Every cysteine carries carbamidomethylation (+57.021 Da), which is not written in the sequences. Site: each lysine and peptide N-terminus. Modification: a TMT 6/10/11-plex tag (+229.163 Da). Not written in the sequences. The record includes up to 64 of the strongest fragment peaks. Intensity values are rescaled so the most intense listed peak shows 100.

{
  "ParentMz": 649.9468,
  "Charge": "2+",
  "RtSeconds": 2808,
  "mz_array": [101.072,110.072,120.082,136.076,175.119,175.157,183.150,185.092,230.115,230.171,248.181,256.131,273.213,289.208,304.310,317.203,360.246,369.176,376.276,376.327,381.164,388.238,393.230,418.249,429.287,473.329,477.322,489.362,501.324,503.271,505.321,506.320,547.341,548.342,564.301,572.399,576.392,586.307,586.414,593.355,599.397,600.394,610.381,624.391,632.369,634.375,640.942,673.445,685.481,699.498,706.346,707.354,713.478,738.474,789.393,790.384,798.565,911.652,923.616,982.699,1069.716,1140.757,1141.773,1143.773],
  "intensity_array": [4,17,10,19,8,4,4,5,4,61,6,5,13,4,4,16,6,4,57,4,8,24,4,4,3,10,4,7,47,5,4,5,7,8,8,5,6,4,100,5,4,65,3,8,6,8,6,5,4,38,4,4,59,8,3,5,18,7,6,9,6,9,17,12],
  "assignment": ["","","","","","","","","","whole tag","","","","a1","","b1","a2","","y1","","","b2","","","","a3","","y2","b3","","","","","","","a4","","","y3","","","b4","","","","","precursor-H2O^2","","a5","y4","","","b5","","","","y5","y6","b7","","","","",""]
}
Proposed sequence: SALVLPIK - 0.99
Mods: only the fixed ones
Formula: C56[13C]8H113N11[15N]2O14
Calculated monoisotopic mass: 1297.8739 Da
Error: +4.0 ppm
Bonds covered: 7 of 7
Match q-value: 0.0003
Residues the ladder does not order: none

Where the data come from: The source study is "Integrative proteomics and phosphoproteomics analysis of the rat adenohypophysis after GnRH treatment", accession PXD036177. Material from Rattus norvegicus was analysed. Recorded for this sample: material: adenohypophysis; multiplexed conditions: negative control and GnRH (gonadorelin) treated. The digest was prepared with trypsin. Mass spectrometer Q Exactive HF, fragmentation HCD.